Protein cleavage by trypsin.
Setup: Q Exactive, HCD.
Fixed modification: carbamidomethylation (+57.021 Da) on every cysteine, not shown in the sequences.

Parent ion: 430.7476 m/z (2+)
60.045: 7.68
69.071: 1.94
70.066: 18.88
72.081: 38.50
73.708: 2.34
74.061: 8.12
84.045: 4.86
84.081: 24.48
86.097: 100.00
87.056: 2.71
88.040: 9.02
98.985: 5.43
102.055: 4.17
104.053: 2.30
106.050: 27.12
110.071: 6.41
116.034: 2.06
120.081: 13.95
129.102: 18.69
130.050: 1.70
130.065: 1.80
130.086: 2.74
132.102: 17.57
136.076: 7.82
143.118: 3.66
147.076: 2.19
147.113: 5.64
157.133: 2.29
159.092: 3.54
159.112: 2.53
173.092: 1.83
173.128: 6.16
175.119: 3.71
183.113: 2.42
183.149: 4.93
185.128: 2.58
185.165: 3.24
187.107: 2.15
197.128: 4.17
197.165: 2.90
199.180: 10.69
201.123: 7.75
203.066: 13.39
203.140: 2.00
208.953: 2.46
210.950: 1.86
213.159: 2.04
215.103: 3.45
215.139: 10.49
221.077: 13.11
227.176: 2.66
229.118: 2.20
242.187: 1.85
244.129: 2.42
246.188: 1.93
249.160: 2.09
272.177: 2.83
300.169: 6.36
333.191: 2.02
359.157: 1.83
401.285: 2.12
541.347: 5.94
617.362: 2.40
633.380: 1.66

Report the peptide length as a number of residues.
7 residues in total.

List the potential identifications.
KIWLVDS
ID confidence: very likely, 85%
Could also be: none of these - long shot, 15%

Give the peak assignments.
86.097: L/I immonium; 72.081: V immonium; 106.050: y1; 84.081: K-17 immonium; 203.066: y2-18; 221.077: y2; 88.040: y1-18; 60.045: S immonium; 300.169: int. IW; 541.347: b4; 159.092: W immonium; 215.103: int. VD; 185.165: int. LV-28; 272.177: int. IW-28; 187.107: int. VD-28; 213.159: int. LV; 242.187: b2

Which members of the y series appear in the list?
y1 and y2.

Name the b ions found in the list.
b2 and b4.

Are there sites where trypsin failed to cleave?
Yes, 1; the enzyme did not cut after K1.